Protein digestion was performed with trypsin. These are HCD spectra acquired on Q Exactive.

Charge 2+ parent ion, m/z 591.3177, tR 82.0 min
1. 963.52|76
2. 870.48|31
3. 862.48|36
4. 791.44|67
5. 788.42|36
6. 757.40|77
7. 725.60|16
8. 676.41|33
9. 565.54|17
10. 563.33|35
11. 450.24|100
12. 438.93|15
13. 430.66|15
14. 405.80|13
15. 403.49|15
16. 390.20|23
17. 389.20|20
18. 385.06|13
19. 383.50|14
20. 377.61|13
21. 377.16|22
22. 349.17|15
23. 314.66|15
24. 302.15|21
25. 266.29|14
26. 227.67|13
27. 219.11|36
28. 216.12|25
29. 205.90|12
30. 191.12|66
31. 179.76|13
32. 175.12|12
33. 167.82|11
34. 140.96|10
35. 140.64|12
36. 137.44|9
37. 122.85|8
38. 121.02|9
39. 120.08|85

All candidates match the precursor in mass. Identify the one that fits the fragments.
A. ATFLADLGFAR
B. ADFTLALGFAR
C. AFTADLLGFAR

Answer: C
Matched b and y ions by option: 4 for A, 3 for B and 8 for C.

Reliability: almost certain, 99%
Fragment annotation:
mz,ion
120.08,imm F
175.12,y1
191.12,a2
219.11,b2
302.15,b3-H2O
450.24,y4
563.33,y5
676.41,y6
791.44,y7
862.48,y8
963.52,y9